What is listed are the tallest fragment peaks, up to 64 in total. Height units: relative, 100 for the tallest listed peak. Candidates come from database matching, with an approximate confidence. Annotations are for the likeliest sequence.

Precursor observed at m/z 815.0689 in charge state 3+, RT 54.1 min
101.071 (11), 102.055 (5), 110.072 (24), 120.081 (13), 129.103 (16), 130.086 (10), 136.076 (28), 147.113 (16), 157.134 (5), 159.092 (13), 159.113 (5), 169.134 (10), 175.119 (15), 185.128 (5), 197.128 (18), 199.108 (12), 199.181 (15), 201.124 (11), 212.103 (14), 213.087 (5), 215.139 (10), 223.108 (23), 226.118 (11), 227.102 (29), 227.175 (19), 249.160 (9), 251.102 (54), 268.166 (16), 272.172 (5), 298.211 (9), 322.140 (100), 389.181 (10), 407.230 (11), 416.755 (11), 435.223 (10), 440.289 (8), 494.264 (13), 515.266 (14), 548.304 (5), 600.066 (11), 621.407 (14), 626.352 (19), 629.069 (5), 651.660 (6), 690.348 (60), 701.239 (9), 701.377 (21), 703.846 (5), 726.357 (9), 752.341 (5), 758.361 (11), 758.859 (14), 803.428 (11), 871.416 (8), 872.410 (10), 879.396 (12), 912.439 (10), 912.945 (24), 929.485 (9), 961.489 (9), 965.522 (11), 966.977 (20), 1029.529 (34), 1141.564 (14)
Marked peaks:
| m/z | ion |
|---|---|
| 147.113 | y_1 |
| 407.230 | y_3 |
| 690.348 | y_6 |
| 803.428 | y_7 |
| 1029.529 | y_9 |
| 515.266 | y_9(2+) |
| 758.361 | y_14(2+) |
| 871.416 | y_16(2+) |
| 251.102 | b_2 |
| 322.140 | b_3 |
| 435.223 | b_4 |
| 129.103 | y_1-H2O |
| 130.086 | y_1-NH3 |
| 626.352 | y_6-CH4SO |
| 965.522 | y_9-CH4SO |
| 223.108 | a_2 |
| 226.118 | internal-PAG |
| 268.166 | internal-PVA |
| 494.264 | internal-PVAPE |
| 102.055 | imm E |
| 136.076 | imm Y |
| 758.859 | y_14(2+) iso1 |
Rank 1: SYALPVAPEPAGC[Carbamidomethyl]TPELPGEM[Oxidation]IK (confidence 90%)
Calculated monoisotopic mass: 2442.1811 Da
Precursor error: +1.5 ppm
Explained intensity: 50%
Bonds covered: 10 of 22
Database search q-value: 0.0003
Species: Mus musculus
Precursor neutral mass: 2442.185 Da

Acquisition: Organism(s): Mus musculus. Experimental condition: material: brain lysate; extract: RNA pulldown eluate (biotin elution). The proteins had been digested by trypsin. These spectra were measured on Q Exactive HF.